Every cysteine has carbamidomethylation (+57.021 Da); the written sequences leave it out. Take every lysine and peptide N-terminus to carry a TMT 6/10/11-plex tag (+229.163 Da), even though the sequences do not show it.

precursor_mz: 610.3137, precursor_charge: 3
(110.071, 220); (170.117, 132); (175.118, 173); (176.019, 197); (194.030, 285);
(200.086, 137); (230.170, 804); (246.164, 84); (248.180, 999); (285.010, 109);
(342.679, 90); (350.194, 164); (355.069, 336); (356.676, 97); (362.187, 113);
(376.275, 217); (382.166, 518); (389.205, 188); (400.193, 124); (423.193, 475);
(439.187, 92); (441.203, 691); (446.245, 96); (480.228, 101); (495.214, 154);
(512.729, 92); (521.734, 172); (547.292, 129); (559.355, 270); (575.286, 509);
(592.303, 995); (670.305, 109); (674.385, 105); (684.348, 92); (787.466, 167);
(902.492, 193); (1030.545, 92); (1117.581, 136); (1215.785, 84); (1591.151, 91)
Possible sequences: {"DTEHSQDLDSALLR": "confident"}
Elemental formula: C73[13C]4H126N21[15N]O29
Calculated monoisotopic mass: 1827.9166 Da
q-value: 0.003
Source protein: Rootletin (Crocc, Q8CJ40)
Location: 210-223
Protein's organism: Mus musculus
Neutral mass: 1827.919 Da
Order not fixed by the main ion series: D1-T2, S10-L13
Annotation:
(110.071, 220) immonium H; (170.117, 132) ?; (175.118, 173) y1+; (176.019, 197) ?; (194.030, 285) ?;
(200.086, 137) ?; (230.170, 804) intact tag; (246.164, 84) ?; (248.180, 999) ?; (285.010, 109) ?;
(342.679, 90) ?; (350.194, 164) ?; (355.069, 336) ?; (356.676, 97) b4++; (362.187, 113) ?;
(376.275, 217) ?; (382.166, 518) ?; (389.205, 188) ?; (400.193, 124) b5++; (423.193, 475) ?;
(439.187, 92) ?; (441.203, 691) ?; (446.245, 96) b2+; (480.228, 101) ?; (495.214, 154) ?;
(512.729, 92) b7-H2O++; (521.734, 172) b7++; (547.292, 129) a3+; (559.355, 270) y5+; (575.286, 509) b3+;
(592.303, 995) ?; (670.305, 109) b10-H2O++; (674.385, 105) y6+; (684.348, 92) ?; (787.466, 167) y7+;
(902.492, 193) y8+; (1030.545, 92) y9+; (1117.581, 136) y10+; (1215.785, 84) ?; (1591.151, 91) ?

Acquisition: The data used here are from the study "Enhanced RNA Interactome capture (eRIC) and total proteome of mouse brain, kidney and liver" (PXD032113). The sample material stems from Mus musculus. Recorded for this sample: strain: C57BL/6J; genotype: wild type. Proteins were subjected to digestion with trypsin. Which instrument? Orbitrap Fusion Lumos.